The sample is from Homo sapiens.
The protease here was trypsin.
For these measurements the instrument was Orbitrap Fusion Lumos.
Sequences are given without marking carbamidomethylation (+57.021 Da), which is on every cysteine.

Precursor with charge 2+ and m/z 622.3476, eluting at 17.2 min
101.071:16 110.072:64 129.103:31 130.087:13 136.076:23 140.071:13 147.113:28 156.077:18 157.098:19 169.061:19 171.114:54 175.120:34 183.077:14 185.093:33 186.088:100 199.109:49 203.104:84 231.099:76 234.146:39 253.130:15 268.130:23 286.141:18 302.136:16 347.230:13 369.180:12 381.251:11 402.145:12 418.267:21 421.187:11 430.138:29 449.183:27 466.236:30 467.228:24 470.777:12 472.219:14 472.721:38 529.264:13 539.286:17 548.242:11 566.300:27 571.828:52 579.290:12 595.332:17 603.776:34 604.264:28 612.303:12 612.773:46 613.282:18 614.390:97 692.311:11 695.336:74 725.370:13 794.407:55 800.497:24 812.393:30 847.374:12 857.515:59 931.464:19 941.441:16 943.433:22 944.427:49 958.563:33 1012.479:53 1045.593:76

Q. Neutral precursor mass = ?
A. The neutral mass is 1242.681 Da, from (m/z − 1.00728) × 2.

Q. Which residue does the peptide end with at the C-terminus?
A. K, that is, lysine.

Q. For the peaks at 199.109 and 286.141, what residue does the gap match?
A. That is a gap of 87.032, so it matches serine (S) (residue mass 87.032).

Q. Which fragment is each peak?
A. {"147.113": "y1 +K", "234.146": "y2 +S", "347.230": "y3 +L", "418.267": "y4 +A", "614.390": "y6 +PV", "800.497": "y8 +SV", "857.515": "y9 +G", "958.563": "y10 +T", "1045.593": "y11 +S", "571.828": "y12²⁺ +P", "199.109": "b2 +TP", "286.141": "b3 +S", "129.103": "y1-H2O", "130.087": "y1-NH3", "470.777": "y10-H2O²⁺", "268.130": "b3-H2O", "369.180": "b4-H2O", "612.303": "b7-H2O", "171.114": "a2", "381.251": "internal PVAL", "529.264": "internal PSTGSV"}

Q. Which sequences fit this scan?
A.
1) TPSTGSVPVALSK 99%

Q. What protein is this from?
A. Transmembrane protein 190 (TMEM190, Q8WZ59), residues 138 to 150.